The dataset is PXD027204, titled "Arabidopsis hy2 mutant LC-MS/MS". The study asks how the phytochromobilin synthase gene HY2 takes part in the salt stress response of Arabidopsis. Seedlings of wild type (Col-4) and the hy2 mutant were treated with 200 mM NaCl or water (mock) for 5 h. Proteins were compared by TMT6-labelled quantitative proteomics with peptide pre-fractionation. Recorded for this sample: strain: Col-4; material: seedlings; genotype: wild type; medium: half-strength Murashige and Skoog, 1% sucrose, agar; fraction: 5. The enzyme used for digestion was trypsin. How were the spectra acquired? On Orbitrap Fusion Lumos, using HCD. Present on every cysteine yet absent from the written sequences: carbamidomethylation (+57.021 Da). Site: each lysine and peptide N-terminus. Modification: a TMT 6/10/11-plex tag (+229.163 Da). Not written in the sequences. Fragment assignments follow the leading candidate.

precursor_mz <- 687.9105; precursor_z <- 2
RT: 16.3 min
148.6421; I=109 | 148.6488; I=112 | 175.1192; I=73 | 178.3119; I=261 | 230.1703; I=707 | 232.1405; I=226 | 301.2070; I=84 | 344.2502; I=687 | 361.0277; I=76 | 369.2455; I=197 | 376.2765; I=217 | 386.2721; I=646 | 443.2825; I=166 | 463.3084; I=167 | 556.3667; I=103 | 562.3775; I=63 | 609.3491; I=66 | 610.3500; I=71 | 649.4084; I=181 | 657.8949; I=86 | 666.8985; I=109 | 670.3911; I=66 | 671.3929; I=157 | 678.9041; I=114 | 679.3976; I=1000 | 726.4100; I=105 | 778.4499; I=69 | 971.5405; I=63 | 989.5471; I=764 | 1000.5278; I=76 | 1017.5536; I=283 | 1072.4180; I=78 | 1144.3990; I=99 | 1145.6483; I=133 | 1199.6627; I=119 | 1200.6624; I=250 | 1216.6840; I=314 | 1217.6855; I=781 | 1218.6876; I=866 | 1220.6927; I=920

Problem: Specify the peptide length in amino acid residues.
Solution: 8 residues.

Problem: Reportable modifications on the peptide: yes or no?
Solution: No, none to report.

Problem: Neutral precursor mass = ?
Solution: From (m/z − 1.00728) × 2 we get 1373.806 Da.

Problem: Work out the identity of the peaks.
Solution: {"y1": 376.2765, "y2": 463.3084, "y3": 562.3775, "y4": 649.4084, "y5": 778.4499, "y7": 989.5471, "b1": 386.2721, "b4": 726.4100, "y7-H2O": 971.5405, "precursor-H2O++": 678.9041, "precursor-NH3++": 679.3976, "intact tag": 230.1703}

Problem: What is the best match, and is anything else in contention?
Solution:
  RPNESVSK (prob. 0.99)

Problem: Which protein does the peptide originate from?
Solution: Histone deacetylase HDT2 (HDT2, Q56WH4), residues 210 to 217; the same sequence is also encoded elsewhere (other genes: 3).

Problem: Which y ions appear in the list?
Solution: y1, y2, y3, y4, y5 and y7.